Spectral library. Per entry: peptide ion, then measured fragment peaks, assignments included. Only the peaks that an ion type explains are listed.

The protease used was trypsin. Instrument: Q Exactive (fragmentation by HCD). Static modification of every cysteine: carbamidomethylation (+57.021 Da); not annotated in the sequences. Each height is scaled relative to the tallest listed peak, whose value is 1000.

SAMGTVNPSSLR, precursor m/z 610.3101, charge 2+
[86.097:761] "imm(L/I)" | [87.056:110] "imm(N)" |
[104.053:1000] "imm(M)" | [131.082:550] "a2" |
[158.093:130] "y1-NH3" | [159.077:354] "b2" |
[175.119:688] "y1" | [272.106:160] "b3-H2O" |
[290.117:168] "b3" | [299.135:87] "internal-NPS" |
[347.138:66] "b4" | [430.177:102] "b5-H2O" |
[542.293:89] "y5-NH3" | [559.320:988] "y5" |
[656.339:130] "y6-NH3" | [673.362:872] "y6" |
[772.430:407] "y7" | [873.477:223] "y8" |
[912.487:132] "y9-H2O" | [930.501:815] "y9" |
[1061.543:210] "y10"
ID confidence: 99%

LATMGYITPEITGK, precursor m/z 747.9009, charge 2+
[104.053:291] "imm(M)" | [129.103:477] "y1-H2O" |
[130.087:148] "y1-NH3" | [136.076:536] "imm(Y)" |
[147.113:316] "y1" | [157.134:292] "a2" |
[185.129:520] "b2" | [204.135:197] "y2" |
[268.166:331] "b3-H2O" | [272.107:84] "internal-TMG-H2O" |
[286.177:473] "b3" | [290.117:167] "internal-TMG" |
[305.182:411] "y3" | [328.151:135] "internal-TPE" |
[340.187:167] "internal-PEI" | [418.267:269] "y4" |
[441.235:220] "internal-ITPE" | [626.351:80] "y6-H2O" |
[644.362:1000] "y6" | [745.409:423] "y7" |
[858.493:269] "y8" | [1021.554:97] "y9" |
[1078.579:374] "y10"
ID confidence: 99%

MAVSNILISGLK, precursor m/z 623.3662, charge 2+
[86.097:1000] "imm(L/I)" | [87.056:37] "imm(N)" |
[104.053:301] "imm(M)" | [129.103:546] "y1-H2O" |
[130.086:134] "y1-NH3" | [147.113:266] "y1" |
[175.090:472] "a2" | [203.085:469] "b2" |
[258.145:64] "internal-AVS" | [260.197:101] "y2" |
[301.152:47] "internal-VSN" | [302.154:73] "b3" |
[315.166:160] "internal-SNI" | [317.219:82] "y3" |
[371.230:42] "internal-LISG" | [404.251:248] "y4" |
[414.235:43] "internal-VSNI" | [428.251:114] "internal-SNIL" |
[517.336:124] "y5" | [630.418:194] "y6" |
[743.505:41] "y7" | [857.547:44] "y8" |
[944.579:185] "y9" | [1043.647:80] "y10"
ID confidence: 99%